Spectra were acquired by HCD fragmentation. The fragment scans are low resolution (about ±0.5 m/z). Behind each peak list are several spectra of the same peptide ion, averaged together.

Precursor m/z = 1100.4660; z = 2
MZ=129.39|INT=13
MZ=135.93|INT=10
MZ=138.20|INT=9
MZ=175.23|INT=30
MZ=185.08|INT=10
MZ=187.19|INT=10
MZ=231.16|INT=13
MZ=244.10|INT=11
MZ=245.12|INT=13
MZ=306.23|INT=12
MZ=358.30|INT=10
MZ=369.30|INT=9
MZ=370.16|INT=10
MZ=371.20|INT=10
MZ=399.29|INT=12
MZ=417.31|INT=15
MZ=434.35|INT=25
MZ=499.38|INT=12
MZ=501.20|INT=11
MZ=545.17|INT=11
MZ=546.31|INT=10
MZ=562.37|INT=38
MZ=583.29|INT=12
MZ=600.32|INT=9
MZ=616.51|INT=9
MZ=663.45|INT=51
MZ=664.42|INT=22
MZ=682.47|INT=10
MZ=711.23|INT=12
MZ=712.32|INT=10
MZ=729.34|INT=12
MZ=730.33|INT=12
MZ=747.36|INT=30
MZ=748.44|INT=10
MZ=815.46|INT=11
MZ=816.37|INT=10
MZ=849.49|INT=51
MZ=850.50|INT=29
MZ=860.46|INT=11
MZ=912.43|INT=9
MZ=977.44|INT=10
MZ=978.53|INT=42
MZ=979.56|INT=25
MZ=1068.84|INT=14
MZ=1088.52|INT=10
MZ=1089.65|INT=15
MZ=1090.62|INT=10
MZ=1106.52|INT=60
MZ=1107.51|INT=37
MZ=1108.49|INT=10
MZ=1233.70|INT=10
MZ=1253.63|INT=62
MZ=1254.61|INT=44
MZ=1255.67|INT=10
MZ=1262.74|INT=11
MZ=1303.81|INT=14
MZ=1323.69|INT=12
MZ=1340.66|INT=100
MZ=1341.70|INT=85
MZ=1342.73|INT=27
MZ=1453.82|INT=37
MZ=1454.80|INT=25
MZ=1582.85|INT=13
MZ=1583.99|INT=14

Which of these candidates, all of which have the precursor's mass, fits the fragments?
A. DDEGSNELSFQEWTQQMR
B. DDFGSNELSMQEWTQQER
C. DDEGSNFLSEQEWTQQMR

Answer: A, DDEGSNELSFQEWTQQMR.

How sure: 99%
Annotated peaks:
* 175.23 = y1
* 306.23 = y2
* 434.35 = y3
* 562.37 = y4
* 663.45 = y5
* 849.49 = y6
* 978.53 = y7
* 1106.52 = y8
* 1253.63 = y9
* 1340.66 = y10
* 1453.82 = y11
* 1582.85 = y12
* 231.16 = b2
* 747.36 = b7
* 860.46 = b8
* 1088.52 = y8-18
* 1089.65 = y8-17
* 1323.69 = y10-17
* 399.29 = b4-18
* 600.32 = b6-18
* 729.34 = b7-18
* 417.31 = b4 or y3-17
* 664.42 = y5+i
* 748.44 = b7+i
* 850.50 = y6+i
* 979.56 = y7+i
* 1090.62 = y8-17+i
* 1107.51 = y8+i
* 1254.61 = y9+i
* 1341.70 = y10+i
* 1454.80 = y11+i
* 1583.99 = y12+i